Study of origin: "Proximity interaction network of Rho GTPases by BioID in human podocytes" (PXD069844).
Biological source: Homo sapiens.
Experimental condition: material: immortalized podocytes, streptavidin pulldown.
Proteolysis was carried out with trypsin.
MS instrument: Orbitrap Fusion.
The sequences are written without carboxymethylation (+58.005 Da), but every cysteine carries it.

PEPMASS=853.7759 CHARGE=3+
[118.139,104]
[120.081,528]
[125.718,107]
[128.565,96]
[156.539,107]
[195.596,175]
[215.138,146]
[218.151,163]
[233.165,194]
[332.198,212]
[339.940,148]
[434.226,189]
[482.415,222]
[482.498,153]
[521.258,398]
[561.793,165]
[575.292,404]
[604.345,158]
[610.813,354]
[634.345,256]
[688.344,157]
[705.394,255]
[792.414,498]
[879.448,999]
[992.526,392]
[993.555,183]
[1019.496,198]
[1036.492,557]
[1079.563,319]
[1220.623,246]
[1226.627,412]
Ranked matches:
1) FLAAGNNYGQIAIFSLSSALSSEAK: 0.99
Formula: C115H179N29O37 | Theoretical neutral mass: 2558.3017 Da | Mass error: +1.6 ppm | Bond coverage: 13 of 24 | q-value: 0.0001 | Species: Homo sapiens | Measured neutral mass: 2558.306 Da | Order not fixed by the main ion series: F1-A3, A4-N7, Y8-Q10, I11-A12, S18-A19, S22-E23, A24-K25
Peaks accounted for: 879.448: y9; 1036.492: b10; 120.081: imm. F; 792.414: y8; 1226.627: y12; 521.258: y5; 992.526: y10; 1079.563: y11; 634.345: y6; 1220.623: b12; 332.198: b3; 233.165: a2; 434.226: y4; 218.151: y2; 688.344: b7